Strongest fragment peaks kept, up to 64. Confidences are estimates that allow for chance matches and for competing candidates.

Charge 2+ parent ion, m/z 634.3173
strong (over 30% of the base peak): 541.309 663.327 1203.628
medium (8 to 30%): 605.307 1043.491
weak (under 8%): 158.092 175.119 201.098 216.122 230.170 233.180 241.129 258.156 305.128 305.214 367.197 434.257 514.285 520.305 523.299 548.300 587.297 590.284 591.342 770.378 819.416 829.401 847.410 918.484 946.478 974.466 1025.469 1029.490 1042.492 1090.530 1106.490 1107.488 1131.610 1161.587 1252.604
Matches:
* [TMTpro]-ENDPSVM[Oxidation]R	99%
Elemental formula: C45[13C]7H87N13[15N]2O19S; Precursor error: +0.1 ppm; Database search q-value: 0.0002; Source protein: Acetyl-CoA carboxylase 1 (Acaca, Q5SWU9); Stretches of unproven order: P4-S5
Ion assignments: 158.092: y1-NH3; 175.119: y1; 258.156: y2-CH4SO; 305.128: y2-NH3; 305.214: tag ion; 434.257: b1; 520.305: a2; 541.309: y5-CH4SO; 548.300: b2; 587.297: y5-H2O; 605.307: y5; 663.327: b3; 770.378: y7-CH4SO; 819.416: a5; 829.401: b5-H2O; 847.410: b5; 918.484: a6; 946.478: b6

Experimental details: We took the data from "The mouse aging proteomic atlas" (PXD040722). The sample under study is from Mus musculus. Peptides were generated by digestion with trypsin. Measurements were performed with Orbitrap Fusion Lumos as the instrument.